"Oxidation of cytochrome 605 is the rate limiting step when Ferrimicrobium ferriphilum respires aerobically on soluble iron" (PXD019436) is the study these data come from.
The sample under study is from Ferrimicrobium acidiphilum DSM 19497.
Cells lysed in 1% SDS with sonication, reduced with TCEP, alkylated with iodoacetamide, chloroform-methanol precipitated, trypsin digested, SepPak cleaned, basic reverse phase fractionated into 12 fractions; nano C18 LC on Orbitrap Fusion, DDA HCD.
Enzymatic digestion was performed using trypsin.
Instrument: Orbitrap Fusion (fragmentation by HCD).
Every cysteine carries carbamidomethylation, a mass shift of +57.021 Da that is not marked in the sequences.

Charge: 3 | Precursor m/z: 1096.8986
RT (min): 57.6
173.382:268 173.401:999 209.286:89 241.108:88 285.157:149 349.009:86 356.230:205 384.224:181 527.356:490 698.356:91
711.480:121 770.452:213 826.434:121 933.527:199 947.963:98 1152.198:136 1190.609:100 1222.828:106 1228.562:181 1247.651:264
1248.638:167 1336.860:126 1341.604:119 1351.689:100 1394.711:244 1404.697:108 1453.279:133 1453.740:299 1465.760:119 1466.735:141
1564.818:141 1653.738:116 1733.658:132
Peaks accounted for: b4 = 285.157 | a5 = 356.230 | b5 = 384.224 | y5 = 527.356 | y7 = 770.452 | y8 = 933.527 | y10 = 1190.609 | y11 = 1247.651 | y12 = 1394.711 | y26^2+ = 1404.697 | y13 = 1465.760 | y14 = 1564.818
Potential peptides:
1) GVAGVPGTTEVLQSADEIVAFGEQYGWPVAIK	fairly high
Modifications: none; Molecular formula: C150H230N36O47; Error: +0.8 ppm; Intensity explained: 39%; Bond coverage: 11 of 31; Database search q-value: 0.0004; From protein: biotin carboxylase (accA1, A0A0D8FYI1); Taxon: Ferrimicrobium acidiphilum; Precursor neutral mass: 3287.674 Da; Termini: one end was not made by the enzyme